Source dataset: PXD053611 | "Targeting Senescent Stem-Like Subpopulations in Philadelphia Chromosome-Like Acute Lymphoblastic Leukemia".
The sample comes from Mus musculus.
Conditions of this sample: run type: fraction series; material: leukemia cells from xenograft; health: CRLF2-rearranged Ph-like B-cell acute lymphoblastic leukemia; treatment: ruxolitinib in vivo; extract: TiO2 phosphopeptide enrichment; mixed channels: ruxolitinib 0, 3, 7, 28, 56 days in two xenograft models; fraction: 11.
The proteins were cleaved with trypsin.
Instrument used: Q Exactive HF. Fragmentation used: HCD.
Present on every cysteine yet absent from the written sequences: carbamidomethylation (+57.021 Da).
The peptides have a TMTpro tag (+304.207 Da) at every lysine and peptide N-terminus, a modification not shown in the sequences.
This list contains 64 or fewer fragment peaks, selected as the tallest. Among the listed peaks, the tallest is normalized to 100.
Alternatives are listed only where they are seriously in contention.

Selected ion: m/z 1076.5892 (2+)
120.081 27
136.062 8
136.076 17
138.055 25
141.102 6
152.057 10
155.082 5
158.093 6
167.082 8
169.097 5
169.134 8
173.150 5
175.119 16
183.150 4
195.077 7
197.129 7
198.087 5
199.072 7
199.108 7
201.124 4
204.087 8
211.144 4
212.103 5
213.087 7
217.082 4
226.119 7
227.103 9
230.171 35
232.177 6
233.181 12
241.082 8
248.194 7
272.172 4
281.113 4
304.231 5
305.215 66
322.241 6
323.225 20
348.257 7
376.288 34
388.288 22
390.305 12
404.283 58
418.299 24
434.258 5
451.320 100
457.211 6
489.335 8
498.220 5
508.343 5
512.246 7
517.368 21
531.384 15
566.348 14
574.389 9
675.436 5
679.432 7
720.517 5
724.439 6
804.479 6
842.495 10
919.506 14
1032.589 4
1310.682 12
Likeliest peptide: VLGTEDLYDYIDK
Conf.: 0.99
Modified residues: only the fixed ones
Error: +2.0 ppm
Intensity explained: 46%
Backbone bonds with an ion: 11 of 12
Protein's organism: Mus musculus
Measured neutral mass: 2151.164 Da
Stretches of unproven order: Y8-D9
Fragment annotation:
120.081 27 unassigned
136.062 8 unassigned
136.076 17 immonium Y
138.055 25 unassigned
141.102 6 unassigned
152.057 10 unassigned
155.082 5 unassigned
158.093 6 unassigned
167.082 8 unassigned
169.097 5 unassigned
169.134 8 unassigned
173.150 5 unassigned
175.119 16 unassigned
183.150 4 unassigned
195.077 7 unassigned
197.129 7 unassigned
198.087 5 unassigned
199.072 7 unassigned
199.108 7 unassigned
201.124 4 unassigned
204.087 8 unassigned
211.144 4 unassigned
212.103 5 unassigned
213.087 7 unassigned
217.082 4 unassigned
226.119 7 unassigned
227.103 9 unassigned
230.171 35 unassigned
232.177 6 unassigned
233.181 12 unassigned
241.082 8 unassigned
248.194 7 unassigned
272.172 4 unassigned
281.113 4 unassigned
304.231 5 unassigned
305.215 66 cleaved tag
322.241 6 unassigned
323.225 20 unassigned
348.257 7 unassigned
376.288 34 a1
388.288 22 unassigned
390.305 12 unassigned
404.283 58 b1
418.299 24 unassigned
434.258 5 unassigned
451.320 100 y1
457.211 6 unassigned
489.335 8 unassigned
498.220 5 unassigned
508.343 5 unassigned
512.246 7 unassigned
517.368 21 b2
531.384 15 unassigned
566.348 14 y2
574.389 9 b3
675.436 5 b4
679.432 7 y3
720.517 5 unassigned
724.439 6 unassigned
804.479 6 b5
842.495 10 y4
919.506 14 b6
1032.589 4 b7
1310.682 12 b9